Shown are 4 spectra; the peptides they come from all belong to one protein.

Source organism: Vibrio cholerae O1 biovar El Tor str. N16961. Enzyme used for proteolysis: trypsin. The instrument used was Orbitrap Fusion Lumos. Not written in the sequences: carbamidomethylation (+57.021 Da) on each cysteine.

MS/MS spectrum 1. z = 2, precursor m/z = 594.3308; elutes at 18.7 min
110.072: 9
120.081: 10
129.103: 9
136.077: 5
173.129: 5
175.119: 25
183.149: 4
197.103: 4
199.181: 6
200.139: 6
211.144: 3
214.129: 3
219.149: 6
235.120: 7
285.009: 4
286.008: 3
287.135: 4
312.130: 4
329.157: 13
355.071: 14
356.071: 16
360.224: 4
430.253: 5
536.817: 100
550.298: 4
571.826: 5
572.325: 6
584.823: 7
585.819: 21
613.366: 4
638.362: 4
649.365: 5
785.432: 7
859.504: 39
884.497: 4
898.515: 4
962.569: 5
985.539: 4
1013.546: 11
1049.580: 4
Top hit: DGRPIVFVER [firm]
Interpreted peaks: [(120.081, "Imm-F"), (175.119, "y(1)"), (183.149, "int. PI-CO"), (211.144, "int. PI"), (214.129, "int. GR"), (287.135, "y(2)-NH3"), (312.130, "b(3)-NH3"), (329.157, "b(3)"), (430.253, "y(7)^2"), (536.817, "y(9)^2"), (550.298, "y(4)"), (585.819, "parent-NH3^2"), (638.362, "b(6)"), (649.365, "y(5)"), (785.432, "b(7)"), (859.504, "y(7)"), (884.497, "b(8)"), (1013.546, "b(9)")]

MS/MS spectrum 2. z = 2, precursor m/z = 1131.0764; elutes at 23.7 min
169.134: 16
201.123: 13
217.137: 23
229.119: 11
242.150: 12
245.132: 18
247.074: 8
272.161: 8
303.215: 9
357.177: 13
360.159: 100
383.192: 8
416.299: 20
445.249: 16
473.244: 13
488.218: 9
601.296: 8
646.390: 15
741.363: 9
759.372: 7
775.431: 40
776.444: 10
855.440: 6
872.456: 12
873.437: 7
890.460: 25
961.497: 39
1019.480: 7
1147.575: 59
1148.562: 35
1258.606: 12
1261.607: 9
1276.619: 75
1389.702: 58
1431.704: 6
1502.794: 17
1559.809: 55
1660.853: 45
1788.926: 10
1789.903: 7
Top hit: LMDLQTGLIEWADETEIRK [firm]
Interpreted peaks: [(201.123, "int. DL-CO"), (217.137, "a(2)"), (229.119, "int. DL"), (242.150, "int. LQ"), (245.132, "b(2)"), (247.074, "int. MD"), (272.161, "int. TGL"), (303.215, "y(2)"), (357.177, "int. DLQ"), (360.159, "b(3)"), (416.299, "y(3)"), (445.249, "a(4)"), (473.244, "b(4)"), (488.218, "int. MDLQ"), (646.390, "y(5)"), (741.363, "b(7)-H2O"), (759.372, "b(7)"), (775.431, "y(6)"), (872.456, "b(8)"), (873.437, "y(7)-NH3"), (890.460, "y(7)"), (961.497, "y(8)"), (1147.575, "y(9)"), (1258.606, "y(10)-H2O"), (1276.619, "y(10)"), (1389.702, "y(11)"), (1502.794, "y(12)"), (1559.809, "y(13)"), (1660.853, "y(14)"), (1788.926, "y(15)")]

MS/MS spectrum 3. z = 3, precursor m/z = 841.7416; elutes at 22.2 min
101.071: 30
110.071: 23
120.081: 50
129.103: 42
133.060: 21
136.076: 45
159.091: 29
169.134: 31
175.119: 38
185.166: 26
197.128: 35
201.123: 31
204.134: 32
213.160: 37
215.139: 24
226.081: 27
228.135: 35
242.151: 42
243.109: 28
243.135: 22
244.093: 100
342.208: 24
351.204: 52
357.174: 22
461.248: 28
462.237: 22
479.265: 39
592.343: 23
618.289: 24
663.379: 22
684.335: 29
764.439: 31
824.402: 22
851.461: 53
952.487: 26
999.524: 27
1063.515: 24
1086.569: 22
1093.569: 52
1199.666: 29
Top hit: DQLNFQNNDELVNQSTAIQFGK [firm]
Interpreted peaks: [(101.071, "Imm-Q"), (120.081, "Imm-F"), (129.103, "y(1)-H2O"), (185.166, "int. LV-CO"), (204.134, "y(2)"), (213.160, "int. LV"), (215.139, "int. EL-CO"), (226.081, "b(2)-H2O"), (228.135, "int. LN"), (242.151, "int. QL"), (243.109, "int. QN"), (243.135, "int. EL"), (244.093, "b(2)"), (351.204, "y(3)"), (357.174, "b(3)"), (461.248, "y(4)-H2O"), (462.237, "y(4)-NH3"), (479.265, "y(4)"), (592.343, "y(5)"), (618.289, "b(5)"), (663.379, "y(6)"), (764.439, "y(7)"), (851.461, "y(8)"), (1093.569, "y(10)")]

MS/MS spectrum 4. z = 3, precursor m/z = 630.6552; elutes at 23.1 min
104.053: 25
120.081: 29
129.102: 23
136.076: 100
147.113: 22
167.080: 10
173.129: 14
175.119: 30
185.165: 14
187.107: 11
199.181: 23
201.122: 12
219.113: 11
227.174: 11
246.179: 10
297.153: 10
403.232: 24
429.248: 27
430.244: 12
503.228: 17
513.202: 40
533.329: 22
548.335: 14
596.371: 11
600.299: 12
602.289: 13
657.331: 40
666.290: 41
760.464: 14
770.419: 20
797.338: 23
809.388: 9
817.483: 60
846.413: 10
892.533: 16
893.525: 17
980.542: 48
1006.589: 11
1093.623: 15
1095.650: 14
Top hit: M(+15.99)VGAQYMLYGNLSSIVK [firm]
Interpreted peaks: [(104.053, "Imm-M"), (129.102, "y(1)-H2O"), (136.076, "Imm-Y"), (147.113, "y(1)"), (173.129, "int. LS-CO"), (201.122, "int. LS"), (219.113, "a(2)"), (246.179, "y(2)"), (503.228, "b(5)"), (533.329, "y(5)"), (602.289, "b(6)-CH4SO"), (666.290, "b(6)"), (760.464, "y(7)"), (797.338, "b(7)"), (817.483, "y(8)"), (846.413, "b(8)-CH4SO"), (980.542, "y(9)"), (1093.623, "y(10)")]

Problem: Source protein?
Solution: Penicillin-binding protein activator LpoB (VC_1894, Q9KQV4).

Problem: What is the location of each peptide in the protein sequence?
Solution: DGRPIVFVER (65-74), DQLNFQNNDELVNQSTAIQFGK (115-136), MVGAQYMLYGNLSSIVK (137-153), LMDLQTGLIEWADETEIRK (169-187).

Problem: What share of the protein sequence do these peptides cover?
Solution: 68 of the 196 residues, or 35%.